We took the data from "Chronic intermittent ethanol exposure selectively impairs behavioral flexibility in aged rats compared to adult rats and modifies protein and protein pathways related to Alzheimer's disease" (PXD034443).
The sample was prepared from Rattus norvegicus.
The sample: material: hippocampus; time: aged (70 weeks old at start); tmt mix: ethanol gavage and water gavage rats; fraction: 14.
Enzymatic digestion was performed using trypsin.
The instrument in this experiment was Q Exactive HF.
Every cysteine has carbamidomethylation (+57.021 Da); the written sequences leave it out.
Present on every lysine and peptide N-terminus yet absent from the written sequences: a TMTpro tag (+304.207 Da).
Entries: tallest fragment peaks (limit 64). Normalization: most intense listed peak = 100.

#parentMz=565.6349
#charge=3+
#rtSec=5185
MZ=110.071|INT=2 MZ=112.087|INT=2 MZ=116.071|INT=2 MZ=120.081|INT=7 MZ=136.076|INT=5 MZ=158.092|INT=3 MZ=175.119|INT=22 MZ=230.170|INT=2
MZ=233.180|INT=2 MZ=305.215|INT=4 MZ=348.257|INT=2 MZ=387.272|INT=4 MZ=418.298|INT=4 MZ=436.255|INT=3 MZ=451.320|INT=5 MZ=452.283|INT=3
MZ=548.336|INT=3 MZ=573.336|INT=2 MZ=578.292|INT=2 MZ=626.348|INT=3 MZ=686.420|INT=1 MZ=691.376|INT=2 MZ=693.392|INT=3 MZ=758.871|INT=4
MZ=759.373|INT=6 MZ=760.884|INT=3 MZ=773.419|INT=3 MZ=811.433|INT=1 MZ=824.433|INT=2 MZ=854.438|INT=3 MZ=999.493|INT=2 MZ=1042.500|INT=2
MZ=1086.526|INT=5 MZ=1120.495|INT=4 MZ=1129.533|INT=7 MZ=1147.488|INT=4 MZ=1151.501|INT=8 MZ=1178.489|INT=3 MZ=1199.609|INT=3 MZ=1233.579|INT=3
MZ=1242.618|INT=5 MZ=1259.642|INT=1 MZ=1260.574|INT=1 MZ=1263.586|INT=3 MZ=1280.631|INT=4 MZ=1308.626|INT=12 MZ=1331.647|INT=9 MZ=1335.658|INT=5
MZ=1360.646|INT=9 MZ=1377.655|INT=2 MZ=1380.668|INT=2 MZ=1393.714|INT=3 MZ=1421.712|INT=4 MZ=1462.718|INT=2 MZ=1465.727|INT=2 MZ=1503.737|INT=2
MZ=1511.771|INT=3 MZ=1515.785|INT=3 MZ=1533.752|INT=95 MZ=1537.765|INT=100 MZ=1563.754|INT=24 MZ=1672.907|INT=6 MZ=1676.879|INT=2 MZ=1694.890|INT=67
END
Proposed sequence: no peptide assigned